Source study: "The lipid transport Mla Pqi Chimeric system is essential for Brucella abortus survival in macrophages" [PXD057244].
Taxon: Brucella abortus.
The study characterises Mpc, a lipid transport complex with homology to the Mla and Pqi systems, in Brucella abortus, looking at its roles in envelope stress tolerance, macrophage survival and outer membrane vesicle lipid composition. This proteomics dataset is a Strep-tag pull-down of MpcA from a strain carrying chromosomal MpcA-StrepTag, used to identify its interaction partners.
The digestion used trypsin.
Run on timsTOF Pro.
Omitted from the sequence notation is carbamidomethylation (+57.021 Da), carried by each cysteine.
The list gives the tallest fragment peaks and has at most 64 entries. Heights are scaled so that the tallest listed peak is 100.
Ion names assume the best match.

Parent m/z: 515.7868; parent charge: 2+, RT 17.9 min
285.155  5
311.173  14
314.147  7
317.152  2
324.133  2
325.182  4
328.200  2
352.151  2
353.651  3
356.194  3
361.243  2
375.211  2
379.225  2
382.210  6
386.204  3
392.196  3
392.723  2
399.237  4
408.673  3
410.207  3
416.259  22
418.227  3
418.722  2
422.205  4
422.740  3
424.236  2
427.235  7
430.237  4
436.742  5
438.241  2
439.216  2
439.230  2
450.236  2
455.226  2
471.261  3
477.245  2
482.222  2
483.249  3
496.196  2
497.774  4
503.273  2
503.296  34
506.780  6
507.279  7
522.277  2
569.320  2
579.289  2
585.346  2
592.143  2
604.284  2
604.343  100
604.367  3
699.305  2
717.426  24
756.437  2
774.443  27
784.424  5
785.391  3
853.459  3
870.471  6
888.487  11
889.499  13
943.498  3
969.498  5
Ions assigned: y4 at 416.259 | y5 at 503.296 | y6 at 604.343 | y7 at 717.426 | y8 at 774.443 | y9 at 888.487 | b4 at 314.147 | b5 at 427.235 | y4-NH3 at 399.237 | y8-H2O at 756.437 | y9-H2O at 870.471 | y10-H2O^2+ at 471.261 | b5-NH3 at 410.207 | parent-H2O^2+ at 506.780 | parent-NH3^2+ at 507.279 | int NGL at 285.155 | int ANGL at 356.194 | int NGLT at 386.204
Putative IDs: {"AANGLTSGAIR": "99%"}
Elemental formula: C42H75N15O15
Calculated monoisotopic mass: 1029.5567 Da
Error: +2.3 ppm
Matched intensity: 65%
Bond coverage: 6 of 10
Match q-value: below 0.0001
Protein: Peptidase, M23/M37 family (BruAb1_0900, Q57DL9)
Position in protein: 222-232
Organism: Brucella abortus
Neutral mass: 1029.559 Da
Order not fixed by the main ion series: G8-R11